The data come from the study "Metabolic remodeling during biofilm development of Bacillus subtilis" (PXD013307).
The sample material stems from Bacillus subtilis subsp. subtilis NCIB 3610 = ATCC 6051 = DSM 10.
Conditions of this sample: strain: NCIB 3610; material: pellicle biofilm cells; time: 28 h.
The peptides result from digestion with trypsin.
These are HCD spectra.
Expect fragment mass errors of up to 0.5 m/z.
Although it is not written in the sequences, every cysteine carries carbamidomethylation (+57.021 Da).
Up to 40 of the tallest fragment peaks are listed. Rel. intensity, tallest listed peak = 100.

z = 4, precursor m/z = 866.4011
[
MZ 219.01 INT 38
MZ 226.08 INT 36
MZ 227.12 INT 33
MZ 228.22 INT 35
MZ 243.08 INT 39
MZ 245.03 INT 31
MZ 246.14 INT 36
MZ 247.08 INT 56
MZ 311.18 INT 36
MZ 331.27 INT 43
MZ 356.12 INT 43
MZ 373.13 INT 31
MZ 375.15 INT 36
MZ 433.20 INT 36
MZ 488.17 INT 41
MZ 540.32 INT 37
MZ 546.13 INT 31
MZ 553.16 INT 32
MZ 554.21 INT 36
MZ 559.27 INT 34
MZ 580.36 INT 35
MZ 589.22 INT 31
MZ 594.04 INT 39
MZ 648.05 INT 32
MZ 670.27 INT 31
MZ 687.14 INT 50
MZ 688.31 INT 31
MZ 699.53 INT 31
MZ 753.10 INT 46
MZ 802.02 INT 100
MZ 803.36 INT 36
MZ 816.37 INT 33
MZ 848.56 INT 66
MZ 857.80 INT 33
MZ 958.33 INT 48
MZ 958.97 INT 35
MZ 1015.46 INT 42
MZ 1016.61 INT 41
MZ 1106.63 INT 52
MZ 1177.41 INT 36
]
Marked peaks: 246.14: y2, 375.15: y3, 488.17: y4, 554.21: b5, 559.27: y5, 687.14: y6, 958.33: y9, 1015.46: b9
Candidate: YGFDAETCAVLTSIDEQSADIAM[+15.9949]GVDQALEAR
Conf.: 90%
Mods: oxidation on M23
Monoisotopic mass: 3461.5603 Da
Matched intensity: 20%
Backbone bonds with an ion: 8 of 31
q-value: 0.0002
Protein match: S-adenosylmethionine synthase (metK, P54419)
Protein's organism: Bacillus subtilis
Measured neutral mass: 3461.575 Da